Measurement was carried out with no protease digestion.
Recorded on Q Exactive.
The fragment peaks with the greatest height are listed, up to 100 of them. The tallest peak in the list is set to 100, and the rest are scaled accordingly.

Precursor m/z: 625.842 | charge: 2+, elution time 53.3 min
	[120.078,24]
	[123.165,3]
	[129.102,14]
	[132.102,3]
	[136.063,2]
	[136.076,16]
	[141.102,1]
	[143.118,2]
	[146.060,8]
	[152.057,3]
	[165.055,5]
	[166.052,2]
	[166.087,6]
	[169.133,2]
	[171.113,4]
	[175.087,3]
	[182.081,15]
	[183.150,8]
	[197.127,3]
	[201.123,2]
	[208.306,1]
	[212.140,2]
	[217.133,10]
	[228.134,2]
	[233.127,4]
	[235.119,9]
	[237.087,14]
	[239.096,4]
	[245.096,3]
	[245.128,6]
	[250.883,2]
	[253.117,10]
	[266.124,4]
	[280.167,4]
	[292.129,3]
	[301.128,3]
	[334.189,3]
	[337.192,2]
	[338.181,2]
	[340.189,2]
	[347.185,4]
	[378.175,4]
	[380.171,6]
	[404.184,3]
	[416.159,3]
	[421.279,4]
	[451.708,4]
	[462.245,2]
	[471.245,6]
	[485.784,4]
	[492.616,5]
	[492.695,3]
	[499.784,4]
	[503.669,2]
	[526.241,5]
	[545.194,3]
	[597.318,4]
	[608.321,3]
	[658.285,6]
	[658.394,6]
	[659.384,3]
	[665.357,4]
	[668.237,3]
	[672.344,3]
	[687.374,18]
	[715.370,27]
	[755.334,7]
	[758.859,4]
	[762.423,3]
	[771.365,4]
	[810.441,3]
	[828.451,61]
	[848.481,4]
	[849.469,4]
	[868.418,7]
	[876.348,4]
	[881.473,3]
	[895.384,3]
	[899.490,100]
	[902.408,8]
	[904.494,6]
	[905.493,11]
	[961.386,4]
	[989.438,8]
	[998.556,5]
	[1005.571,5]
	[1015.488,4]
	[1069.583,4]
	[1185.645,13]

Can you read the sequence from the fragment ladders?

Precursor m/z 625.842, charge 2+, neutral mass 1249.669 Da.

b ladder as read from the N-terminus, with a proton (1.007) as the base:
b2 235.119: +234.112 = possibly A + Y, or F + S, or H + P
b3 334.189: +99.070 = V
b4 471.245: +137.056 = H
b6 715.370: +244.125 = possibly F + P, or L/I + M
b7 828.451: +113.081 = L/I
b8 899.490: +71.039 = A
b9 998.556: +99.066 = V
b10 1069.583: +71.027 = A
From the final b ion to the whole peptide (MH+ minus water): 163.08 = Y

From these steps alone: {234.112}VH{244.125}LAVAY. L stands for leucine or isoleucine, which have the same mass.

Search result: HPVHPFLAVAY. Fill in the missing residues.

HP weighs 234.112, for the gap of 234.112.
PF weighs 244.121, for the gap of 244.125.
Calculated mass 1249.661 Da; observed 1249.669 Da.

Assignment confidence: 99%
Peak labels: imm. F = 120.078; imm. Y = 136.076; AV-CO internal = 143.118; PV-CO internal = 169.133; AV internal = 171.113; y1 = 182.081; PV internal = 197.127; PF-CO internal = 217.133; b2 = 235.119; PF internal = 245.128; y2 = 253.117; b3 = 334.189; b4 = 471.245; b9 2+ = 499.784; a6 = 687.374; b6 = 715.370; b7-H2O = 810.441; b7 = 828.451; b8-H2O = 881.473; b8 = 899.490; b9 = 998.556; b10 = 1069.583